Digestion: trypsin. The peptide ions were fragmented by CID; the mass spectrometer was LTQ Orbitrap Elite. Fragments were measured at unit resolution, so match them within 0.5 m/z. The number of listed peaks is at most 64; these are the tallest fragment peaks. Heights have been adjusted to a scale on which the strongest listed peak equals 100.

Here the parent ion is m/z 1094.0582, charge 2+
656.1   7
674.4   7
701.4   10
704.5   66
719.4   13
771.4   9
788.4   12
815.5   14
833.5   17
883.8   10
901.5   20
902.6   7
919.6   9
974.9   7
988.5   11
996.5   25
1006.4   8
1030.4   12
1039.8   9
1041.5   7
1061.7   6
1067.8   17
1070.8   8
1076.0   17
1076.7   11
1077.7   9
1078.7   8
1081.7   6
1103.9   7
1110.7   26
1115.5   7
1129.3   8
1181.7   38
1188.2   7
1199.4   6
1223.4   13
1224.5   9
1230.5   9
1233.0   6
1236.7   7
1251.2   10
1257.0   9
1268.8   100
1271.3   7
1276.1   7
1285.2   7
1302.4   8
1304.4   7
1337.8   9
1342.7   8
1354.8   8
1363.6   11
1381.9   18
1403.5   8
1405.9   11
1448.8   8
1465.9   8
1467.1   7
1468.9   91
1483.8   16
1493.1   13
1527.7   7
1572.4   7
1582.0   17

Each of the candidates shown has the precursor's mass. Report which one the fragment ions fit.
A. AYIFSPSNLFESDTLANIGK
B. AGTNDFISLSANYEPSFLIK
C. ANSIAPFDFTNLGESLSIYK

Answer: B

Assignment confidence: firm, 99%
What each peak is:
- 701.4: b7-H2O
- 704.5: y6
- 719.4: b7
- 788.4: b8-H2O
- 815.5: y7-H2O
- 833.5: y7
- 901.5: b9-H2O
- 919.6: b9
- 988.5: b10-H2O
- 996.5: y8
- 1006.4: b10
- 1030.4: y18++
- 1110.7: y9
- 1181.7: y10
- 1268.8: y11
- 1337.8: b13-NH3
- 1354.8: b13
- 1381.9: y12
- 1465.9: b14-H2O
- 1468.9: y13
- 1483.8: b14
- 1582.0: y14